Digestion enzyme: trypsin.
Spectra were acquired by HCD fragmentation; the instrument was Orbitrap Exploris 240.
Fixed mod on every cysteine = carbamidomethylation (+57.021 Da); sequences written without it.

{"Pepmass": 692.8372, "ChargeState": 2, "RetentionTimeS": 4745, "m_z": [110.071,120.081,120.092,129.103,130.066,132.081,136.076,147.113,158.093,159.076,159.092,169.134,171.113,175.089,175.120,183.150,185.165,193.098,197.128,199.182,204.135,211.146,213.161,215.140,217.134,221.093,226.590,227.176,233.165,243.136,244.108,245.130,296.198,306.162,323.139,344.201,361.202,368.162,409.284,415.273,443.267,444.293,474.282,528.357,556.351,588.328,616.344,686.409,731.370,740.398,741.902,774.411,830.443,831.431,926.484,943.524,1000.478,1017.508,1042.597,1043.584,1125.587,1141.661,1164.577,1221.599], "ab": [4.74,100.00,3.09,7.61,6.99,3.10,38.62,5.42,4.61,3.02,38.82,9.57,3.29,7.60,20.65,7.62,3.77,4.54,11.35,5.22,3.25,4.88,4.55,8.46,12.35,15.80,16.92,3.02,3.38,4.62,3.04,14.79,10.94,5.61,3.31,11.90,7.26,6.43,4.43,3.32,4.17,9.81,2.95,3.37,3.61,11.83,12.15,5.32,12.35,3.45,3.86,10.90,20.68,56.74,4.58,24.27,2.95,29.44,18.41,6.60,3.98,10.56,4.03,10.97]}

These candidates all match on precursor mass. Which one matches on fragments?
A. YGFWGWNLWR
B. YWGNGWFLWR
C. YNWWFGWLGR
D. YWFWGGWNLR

The answer is A. Number of matched b and y ions: 11 for A, 4 for B, 3 for C and 3 for D.

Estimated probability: 99%
Peak annotations: 120.081 -> imm. F; 831.431 -> y6; 159.092 -> imm. W; 136.076 -> imm. Y; 1017.508 -> y7; 175.120 -> y1; 221.093 -> b2; 588.328 -> y4; 1221.599 -> y9; 774.411 -> y5; 361.202 -> y2; 368.162 -> b3; 158.093 -> y1-NH3; 193.098 -> a2; 1164.577 -> y8; 244.108 -> internal WG; 474.282 -> y3; 1000.478 -> y7-NH3